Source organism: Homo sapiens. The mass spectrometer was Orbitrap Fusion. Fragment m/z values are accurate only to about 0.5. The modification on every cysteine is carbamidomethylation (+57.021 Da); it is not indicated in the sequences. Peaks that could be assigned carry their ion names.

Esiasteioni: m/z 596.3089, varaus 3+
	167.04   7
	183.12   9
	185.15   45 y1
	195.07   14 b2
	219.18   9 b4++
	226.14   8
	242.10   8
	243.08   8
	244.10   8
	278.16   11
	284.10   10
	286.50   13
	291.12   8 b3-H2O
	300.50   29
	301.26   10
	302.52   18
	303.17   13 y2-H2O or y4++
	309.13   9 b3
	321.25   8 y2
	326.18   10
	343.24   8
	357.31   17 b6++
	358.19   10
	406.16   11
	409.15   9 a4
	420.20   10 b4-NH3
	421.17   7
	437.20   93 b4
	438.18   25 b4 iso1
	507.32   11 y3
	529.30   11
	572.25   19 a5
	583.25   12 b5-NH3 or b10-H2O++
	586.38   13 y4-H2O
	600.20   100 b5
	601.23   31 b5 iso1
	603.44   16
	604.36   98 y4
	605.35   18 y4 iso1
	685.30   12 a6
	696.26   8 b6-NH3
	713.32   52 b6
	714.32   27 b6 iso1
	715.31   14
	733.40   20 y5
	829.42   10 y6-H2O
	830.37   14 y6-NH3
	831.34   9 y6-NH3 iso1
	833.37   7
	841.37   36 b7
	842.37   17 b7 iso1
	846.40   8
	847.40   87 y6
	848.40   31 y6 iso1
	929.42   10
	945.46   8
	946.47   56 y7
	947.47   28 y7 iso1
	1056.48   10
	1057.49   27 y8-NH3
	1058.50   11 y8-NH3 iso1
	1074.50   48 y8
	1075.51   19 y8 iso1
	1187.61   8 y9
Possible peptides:
1) HGNQYIQVNEPWK(+8.01)R(+10.01): very high
Calculated mass: 1785.9030 Da; Matched intensity: 80%; Bonds covered: 12 of 13